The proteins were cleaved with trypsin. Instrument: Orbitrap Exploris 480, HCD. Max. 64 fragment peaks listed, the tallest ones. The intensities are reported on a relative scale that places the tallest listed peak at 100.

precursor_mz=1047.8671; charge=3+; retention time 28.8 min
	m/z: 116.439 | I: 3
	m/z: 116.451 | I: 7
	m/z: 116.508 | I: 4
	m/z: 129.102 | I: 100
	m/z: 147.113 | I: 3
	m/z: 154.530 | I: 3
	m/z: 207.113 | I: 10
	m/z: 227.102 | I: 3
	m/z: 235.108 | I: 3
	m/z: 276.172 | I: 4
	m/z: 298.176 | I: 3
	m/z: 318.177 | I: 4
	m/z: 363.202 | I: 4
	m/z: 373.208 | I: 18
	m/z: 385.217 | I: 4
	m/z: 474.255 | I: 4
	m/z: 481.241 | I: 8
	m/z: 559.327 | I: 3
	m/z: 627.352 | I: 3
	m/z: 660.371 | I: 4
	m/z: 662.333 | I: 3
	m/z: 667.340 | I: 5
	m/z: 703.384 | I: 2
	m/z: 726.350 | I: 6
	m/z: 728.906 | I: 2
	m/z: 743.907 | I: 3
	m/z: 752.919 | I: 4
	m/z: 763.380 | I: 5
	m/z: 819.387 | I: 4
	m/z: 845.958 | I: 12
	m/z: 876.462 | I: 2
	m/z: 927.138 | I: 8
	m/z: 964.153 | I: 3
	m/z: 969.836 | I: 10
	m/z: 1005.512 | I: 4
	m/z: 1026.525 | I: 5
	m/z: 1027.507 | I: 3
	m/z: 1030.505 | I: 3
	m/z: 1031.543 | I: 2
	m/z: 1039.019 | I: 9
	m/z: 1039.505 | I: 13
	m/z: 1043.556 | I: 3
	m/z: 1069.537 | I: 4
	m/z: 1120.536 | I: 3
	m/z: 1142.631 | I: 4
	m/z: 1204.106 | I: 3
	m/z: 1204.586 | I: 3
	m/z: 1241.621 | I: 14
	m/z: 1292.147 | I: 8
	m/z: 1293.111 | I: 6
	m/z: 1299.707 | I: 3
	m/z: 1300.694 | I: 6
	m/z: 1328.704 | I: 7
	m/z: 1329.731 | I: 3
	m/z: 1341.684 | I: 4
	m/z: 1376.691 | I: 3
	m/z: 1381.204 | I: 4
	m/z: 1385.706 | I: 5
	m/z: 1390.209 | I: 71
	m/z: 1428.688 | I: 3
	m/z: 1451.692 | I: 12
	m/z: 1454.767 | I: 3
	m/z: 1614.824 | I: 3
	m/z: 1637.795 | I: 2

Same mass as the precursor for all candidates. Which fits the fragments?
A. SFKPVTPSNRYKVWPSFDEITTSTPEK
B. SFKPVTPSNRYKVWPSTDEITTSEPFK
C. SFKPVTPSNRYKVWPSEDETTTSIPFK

SFKPVTPSNRYKVWPSFDEITTSTPEK, labeled A. Matches (b and y ions) = 23 for A, 16 for B and 16 for C.

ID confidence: 0.99
Fragment annotation: 129.102 = y1-H2O+, 147.113 = y1+, 207.113 = a2+, 227.102 = int PE, 235.108 = b2+, 276.172 = int FK, 298.176 = int PVT, 363.202 = b3+, 373.208 = y3+, 474.255 = y4+, 559.327 = b5+, 660.371 = b6+, 662.333 = y6+, 703.384 = b12++, 726.350 = y13++, 743.907 = b13-H2O++, 752.919 = b13++, 763.380 = y7+, 819.387 = y14++, 845.958 = b14++, 876.462 = y8+, 927.138 = y24+++, 969.836 = y25+++, 1005.512 = y9+, 1120.536 = y10+, 1241.621 = y21++, 1292.147 = y22++, 1341.684 = y23++, 1376.691 = b24-NH3++, 1381.204 = y24-H2O++, 1390.209 = y24++, 1451.692 = y13+, 1637.795 = y14+
Probably mixed in: RLDLEGNEVCQGISVYGNK/2 at m/z 1047.52, with 318.177 = y3+, 385.217 = b3+, 481.241 = y4+, 667.340 = y6+, 1026.525 = b9+